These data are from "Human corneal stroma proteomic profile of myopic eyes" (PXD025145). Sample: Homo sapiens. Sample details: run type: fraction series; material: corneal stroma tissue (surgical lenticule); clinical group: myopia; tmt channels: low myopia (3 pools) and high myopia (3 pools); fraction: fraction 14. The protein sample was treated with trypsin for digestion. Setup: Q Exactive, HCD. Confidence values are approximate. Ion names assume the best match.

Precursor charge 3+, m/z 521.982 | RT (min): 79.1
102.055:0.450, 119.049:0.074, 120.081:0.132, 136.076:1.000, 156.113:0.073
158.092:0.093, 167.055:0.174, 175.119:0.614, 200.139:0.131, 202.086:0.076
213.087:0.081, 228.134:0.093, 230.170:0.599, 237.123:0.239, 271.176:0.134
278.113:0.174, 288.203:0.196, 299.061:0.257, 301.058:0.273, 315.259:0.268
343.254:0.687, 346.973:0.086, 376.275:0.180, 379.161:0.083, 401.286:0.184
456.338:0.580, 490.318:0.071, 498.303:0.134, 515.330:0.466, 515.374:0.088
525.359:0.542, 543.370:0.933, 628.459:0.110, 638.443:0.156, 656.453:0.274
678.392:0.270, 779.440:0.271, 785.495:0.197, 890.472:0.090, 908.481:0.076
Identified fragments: 175.119 y1 +R, 288.203 y2 +L, 401.286 y3 +L, 515.330 y4 +N, 678.392 y5 +Y, 779.440 y6 +T, 908.481 y7 +E, 343.254 b1 +[TMT6plex]-I, 456.338 b2 +I, 543.370 b3 +S, 656.453 b4 +L, 785.495 b5 +E, 158.092 y1-17, 271.176 y2-17, 498.303 y4-17, 890.472 y7-18, 525.359 b3-18, 638.443 b4-18, 315.259 a1, 515.374 a3, 628.459 a4, 200.139 internal NL-28, 228.134 internal NL, 278.113 internal YN, 379.161 internal TYN, 102.055 E immonium, 136.076 Y immonium, 230.170 cleaved tag
Putative peptide: [TMT6plex]-IISLETYNLLR
Reliability: very high, 99%
Other possibilities: none
PTMs: a TMT 6/10/11-plex tag on the N-terminus
Explained intensity: 84%
Cleavages seen: 10 of 10
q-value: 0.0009
From protein: Plectin (PLEC, Q15149)
Organism: Homo sapiens
Neutral mass: 1562.924 Da